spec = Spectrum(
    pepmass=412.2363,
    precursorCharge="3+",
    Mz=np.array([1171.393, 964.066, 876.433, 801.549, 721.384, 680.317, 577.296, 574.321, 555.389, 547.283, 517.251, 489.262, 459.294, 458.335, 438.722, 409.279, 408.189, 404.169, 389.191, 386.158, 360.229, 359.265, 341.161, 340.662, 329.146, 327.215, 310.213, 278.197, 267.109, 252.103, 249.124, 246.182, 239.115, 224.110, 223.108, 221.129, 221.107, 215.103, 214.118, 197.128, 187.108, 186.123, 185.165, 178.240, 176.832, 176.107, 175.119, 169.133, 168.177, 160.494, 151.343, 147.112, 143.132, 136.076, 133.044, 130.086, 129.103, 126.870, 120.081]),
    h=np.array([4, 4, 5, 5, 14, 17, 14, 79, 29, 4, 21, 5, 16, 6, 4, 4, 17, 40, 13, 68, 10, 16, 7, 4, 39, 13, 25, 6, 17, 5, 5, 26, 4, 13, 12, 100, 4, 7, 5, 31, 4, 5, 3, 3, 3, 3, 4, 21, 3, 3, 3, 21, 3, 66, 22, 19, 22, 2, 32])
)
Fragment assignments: y1 (147.112), y2 (246.182), y3 (359.265), y4 (458.335), y5 (555.389), y5^2 (278.197), b2 (267.109), b3 (404.169), b4 (517.251), b5 (680.317), b5^2 (340.662), b6^2 (389.191), b7 (876.433), b7^2 (438.722), y1-18 (129.103), y1-17 (130.086), b3-18 (386.158), a2 (239.115), int PVI (310.213), int PVIV (409.279), immonium Y (136.076)
Hits:
1. HEHIYPVIVK (prob. 99%)
Modifications: none | Formula: C59H91N15O14 | Share of listed intensity explained: 45% | Cleavages seen: 8 of 9 | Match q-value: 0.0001 | Observed mass: 1233.687 Da | Order not fixed by the main ion series: H1-E2

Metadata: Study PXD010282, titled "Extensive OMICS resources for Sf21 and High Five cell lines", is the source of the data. Species in the dataset: Spodoptera frugiperda and Trichoplusia ni. The sample: strain: High Five; material: cells; extract: tryptic peptides, high pH reversed-phase prefractionated; method: MaxQuant Andromeda peak list, HCD FTMS. Proteolysis: trypsin. Fragments with a clear isotope pattern were recalculated as singly charged ions.